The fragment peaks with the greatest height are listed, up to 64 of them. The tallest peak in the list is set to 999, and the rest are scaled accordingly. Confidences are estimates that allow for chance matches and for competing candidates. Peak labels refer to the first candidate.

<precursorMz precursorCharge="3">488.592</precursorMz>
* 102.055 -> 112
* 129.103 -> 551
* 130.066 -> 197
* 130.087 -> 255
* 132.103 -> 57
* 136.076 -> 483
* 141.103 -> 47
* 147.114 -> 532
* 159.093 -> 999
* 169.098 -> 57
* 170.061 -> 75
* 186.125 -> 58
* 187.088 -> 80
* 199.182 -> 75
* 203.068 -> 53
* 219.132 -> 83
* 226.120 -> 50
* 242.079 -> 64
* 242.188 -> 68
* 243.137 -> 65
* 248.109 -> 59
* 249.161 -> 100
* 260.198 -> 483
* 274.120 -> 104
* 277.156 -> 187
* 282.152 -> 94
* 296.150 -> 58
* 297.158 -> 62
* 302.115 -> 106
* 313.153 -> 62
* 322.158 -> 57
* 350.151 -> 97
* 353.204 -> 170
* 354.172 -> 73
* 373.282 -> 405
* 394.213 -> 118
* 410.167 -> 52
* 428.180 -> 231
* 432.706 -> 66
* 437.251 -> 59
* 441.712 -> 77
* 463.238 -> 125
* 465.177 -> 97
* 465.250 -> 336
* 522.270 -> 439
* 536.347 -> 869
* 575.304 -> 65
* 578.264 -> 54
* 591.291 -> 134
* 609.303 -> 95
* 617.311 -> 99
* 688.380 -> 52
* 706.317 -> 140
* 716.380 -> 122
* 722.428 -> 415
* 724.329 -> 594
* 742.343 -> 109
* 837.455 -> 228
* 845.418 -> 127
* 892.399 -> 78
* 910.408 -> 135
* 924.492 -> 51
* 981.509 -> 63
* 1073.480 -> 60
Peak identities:
147.11  y1+ +K
260.20  y2+ +L
373.28  y3+ +L
536.35  y4+ +Y
722.43  y5+ +W
837.46  y6+ +D
924.49  y7+ +S
981.51  y8+ +G
575.30  y10++ +PA
742.34  b8+
129.10  y1-H2O+
130.09  y1-NH3+
242.19  y2-H2O+
353.20  y5-NH3++
297.16  b3-H2O+
394.21  b4-H2O+
465.25  b5-H2O+
522.27  b6-H2O+
609.30  b7-H2O+
724.33  b8-H2O+
910.41  b9-H2O+
1073.48  b10-H2O+
102.06  a1+
141.10  internal-PA-CO
169.10  internal-PA
186.13  internal-GK
203.07  internal-SD
226.12  internal-PAG
249.16  internal-YL-CO
274.12  internal-DW-CO
277.16  internal-YL
302.12  internal-DW
313.15  internal-PAGS
322.16  internal-WY-CO
350.15  internal-WY
428.18  internal-PAGSD
463.24  internal-WYL
465.18  internal-DWY
578.26  internal-DWYL
136.08  Y immonium
159.09  W immonium
Best candidate: EGKPAGSDWYLLK
ID confidence: 99%
Modified residues: none
Formula: C68H102N16O20
Theoretical neutral mass: 1462.7456 Da
Share of listed intensity explained: 82%
Backbone bonds with an ion: 9 of 12
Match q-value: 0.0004

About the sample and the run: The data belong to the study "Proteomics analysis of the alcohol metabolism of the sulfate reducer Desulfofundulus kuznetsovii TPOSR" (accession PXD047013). The sample under study is from Desulfofundulus sp. TPOSR. Sample conditions: strain: TPOSR (DSM 110707); genome: GCF_011393055.1; material: cells; treatment: methanol (20 mM) as electron donor; time: mid-exponential phase. Proteolysis: trypsin. Spectra were recorded on Orbitrap Exploris 480 using HCD fragmentation.